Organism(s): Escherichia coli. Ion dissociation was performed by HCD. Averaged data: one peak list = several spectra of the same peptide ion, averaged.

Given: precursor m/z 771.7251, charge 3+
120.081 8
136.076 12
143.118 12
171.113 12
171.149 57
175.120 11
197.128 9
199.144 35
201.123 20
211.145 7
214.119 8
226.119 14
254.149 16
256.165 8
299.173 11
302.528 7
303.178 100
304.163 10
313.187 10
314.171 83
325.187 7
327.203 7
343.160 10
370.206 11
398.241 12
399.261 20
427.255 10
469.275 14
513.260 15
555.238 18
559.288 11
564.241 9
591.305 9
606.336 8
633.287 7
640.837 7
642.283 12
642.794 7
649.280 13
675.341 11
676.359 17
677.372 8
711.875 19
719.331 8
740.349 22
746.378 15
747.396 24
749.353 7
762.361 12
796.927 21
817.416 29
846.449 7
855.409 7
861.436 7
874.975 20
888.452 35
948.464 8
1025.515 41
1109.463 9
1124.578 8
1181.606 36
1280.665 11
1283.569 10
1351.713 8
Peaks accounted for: 175.120 [y1+ +R]; 304.163 [y2+ +E]; 649.280 [y5+ +TED]; 762.361 [y6+ +L]; 861.436 [y7+ +V]; 948.464 [y8+ +S]; 343.160 [b3+ +VDQ]; 120.081 [immonium F]; 136.076 [immonium Y]
Possible peptides: {"VDQLIFAGLASSYSVLTEDER": "90%"}
Cleavages seen: 7 of 20; Species: Escherichia coli; Order taken from the database: V1-Q3, L4-Y13, T17-D19